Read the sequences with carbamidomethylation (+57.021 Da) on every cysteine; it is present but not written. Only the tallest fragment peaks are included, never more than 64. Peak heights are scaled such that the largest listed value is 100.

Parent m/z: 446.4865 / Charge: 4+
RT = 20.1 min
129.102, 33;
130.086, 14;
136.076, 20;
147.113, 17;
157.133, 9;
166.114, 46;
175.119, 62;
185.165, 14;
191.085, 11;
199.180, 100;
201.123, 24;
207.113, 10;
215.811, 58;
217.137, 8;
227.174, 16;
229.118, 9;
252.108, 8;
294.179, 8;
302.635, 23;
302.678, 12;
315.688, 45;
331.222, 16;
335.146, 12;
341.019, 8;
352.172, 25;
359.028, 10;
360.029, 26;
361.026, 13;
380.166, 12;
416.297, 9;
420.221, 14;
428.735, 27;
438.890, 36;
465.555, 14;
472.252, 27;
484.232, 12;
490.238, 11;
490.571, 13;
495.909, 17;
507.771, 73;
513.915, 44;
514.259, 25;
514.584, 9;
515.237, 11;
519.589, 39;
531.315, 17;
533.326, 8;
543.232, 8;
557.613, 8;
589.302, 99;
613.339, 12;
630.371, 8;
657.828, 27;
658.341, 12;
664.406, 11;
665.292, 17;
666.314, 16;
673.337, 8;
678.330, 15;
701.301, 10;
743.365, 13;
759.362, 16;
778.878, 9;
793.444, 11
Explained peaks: 175.12 y1 | 331.22 y2 | 166.11 y2++ | 630.37 y5 | 315.69 y5++ | 428.74 y7++ | 472.25 y8++ | 507.77 y9++ | 589.30 y10++ | 657.83 y11++ | 438.89 y11+++ | 743.37 y13++ | 495.91 y13+++ | 778.88 y14++ | 519.59 y14+++ | 227.17 b2 | 613.34 y5-NH3 | 420.22 y7-NH3++ | 199.18 a2 | 201.12 internal-EV-CO | 229.12 internal-EV | 252.11 internal-NH | 380.17 internal-AGNH | 136.08 immonium Y
Putative peptide: LIAGNHYASPEVAERR
ID confidence: near certain, 99%
Molecular formula: C77H123N25O24
Precursor mass error: -0.2 ppm
Intensity explained: 55%
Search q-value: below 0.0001
Species: Echinococcus multilocularis

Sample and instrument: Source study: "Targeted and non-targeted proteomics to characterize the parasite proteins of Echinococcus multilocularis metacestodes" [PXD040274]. Species of origin: Echinococcus multilocularis. Sample conditions: material: metacestode vesicle tissue; method: nanoLC C18, Q Exactive, data-dependent label-free. Cleavage enzyme: trypsin. Precursors were fragmented using HCD.